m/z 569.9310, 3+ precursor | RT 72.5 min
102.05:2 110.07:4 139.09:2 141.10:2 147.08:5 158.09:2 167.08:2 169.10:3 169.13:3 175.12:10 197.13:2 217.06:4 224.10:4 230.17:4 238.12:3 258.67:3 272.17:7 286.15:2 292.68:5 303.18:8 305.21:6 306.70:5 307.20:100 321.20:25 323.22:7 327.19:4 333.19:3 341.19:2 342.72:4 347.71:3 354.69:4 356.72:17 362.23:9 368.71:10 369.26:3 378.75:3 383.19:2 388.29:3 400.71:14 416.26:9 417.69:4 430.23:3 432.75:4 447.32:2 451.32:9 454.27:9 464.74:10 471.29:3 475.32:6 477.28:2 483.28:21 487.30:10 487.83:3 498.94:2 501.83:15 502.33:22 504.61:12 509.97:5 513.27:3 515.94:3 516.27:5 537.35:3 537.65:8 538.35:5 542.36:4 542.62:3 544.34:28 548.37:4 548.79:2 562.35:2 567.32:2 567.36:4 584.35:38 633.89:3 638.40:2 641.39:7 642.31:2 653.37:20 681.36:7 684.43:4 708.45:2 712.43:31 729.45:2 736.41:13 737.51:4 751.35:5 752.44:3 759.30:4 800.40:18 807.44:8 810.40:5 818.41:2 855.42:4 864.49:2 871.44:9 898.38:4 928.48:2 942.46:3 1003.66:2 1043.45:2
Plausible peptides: {"[+304.2071]-GLS[+79.9663]PAM[+15.9949]S[+79.9663]PALQR": 0.95}
Modified residues: a TMTpro tag on the N-terminus, phosphorylation on S3, oxidation on M6 and phosphorylation on S7 | Precursor error: -4.5 ppm | Bond coverage: 10 of 11 | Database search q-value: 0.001 | Precursor neutral mass: 1706.771 Da | Order taken from the database: P4-A5
Fragment matches: 175.12 is y1 | 303.18 is y2 | 416.26 is y3 | 487.30 is y4 | 584.35 is y5 | 292.68 is y5²⁺ | 751.35 is y6 | 898.38 is y7 | 362.23 is b1 | 475.32 is b2 | 642.31 is b3 | 810.40 is b5 | 158.09 is y1-NH3 | 286.15 is y2-NH3 | 567.32 is y5-NH3 | 653.37 is y6-H3PO4 | 327.19 is y6-H3PO4²⁺ | 800.40 is y7-H3PO4 | 400.71 is y7-H3PO4²⁺ | 871.44 is y8-H3PO4 | 544.34 is b3-H3PO4 | 641.39 is b4-H3PO4 | 712.43 is b5-H3PO4 | 447.32 is a2 | 305.21 is cleaved tag

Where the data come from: The proteins had been digested by trypsin. The fragments were produced by HCD.